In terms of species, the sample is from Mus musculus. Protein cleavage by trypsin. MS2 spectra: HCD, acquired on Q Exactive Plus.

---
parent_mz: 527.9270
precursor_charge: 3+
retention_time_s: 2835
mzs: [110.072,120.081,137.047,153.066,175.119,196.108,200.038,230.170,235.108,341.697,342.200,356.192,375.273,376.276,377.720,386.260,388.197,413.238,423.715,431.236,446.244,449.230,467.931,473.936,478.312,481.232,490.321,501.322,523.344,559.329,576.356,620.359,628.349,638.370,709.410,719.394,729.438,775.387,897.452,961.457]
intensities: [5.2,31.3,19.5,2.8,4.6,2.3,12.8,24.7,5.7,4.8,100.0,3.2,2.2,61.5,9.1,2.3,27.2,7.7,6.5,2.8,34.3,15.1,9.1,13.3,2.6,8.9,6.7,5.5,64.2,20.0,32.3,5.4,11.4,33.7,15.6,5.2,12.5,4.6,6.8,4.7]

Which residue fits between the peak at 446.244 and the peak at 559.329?
Spacing 113.085 -> leucine or isoleucine (L/I), residue mass 113.084.

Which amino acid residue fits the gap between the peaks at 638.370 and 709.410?
Measured gap 71.040 versus residue mass 71.037: a match to alanine (A).

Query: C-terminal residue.
Lysine (K)

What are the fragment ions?
376.276 (y1+); 523.344 (y2+); 638.370 (y3+); 709.410 (y4+); 446.244 (b2+); 559.329 (b3+); 620.359 (y3-H2O+); 628.349 (b4-H3PO4+); 775.387 (b5-H3PO4+); 961.457 (b7-H3PO4+); 120.081 (F immonium); 230.170 (whole tag)

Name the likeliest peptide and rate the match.
(tmt)-TDIS(ph)M(ox)ADFK(tmt)
Certainty: firm, 99%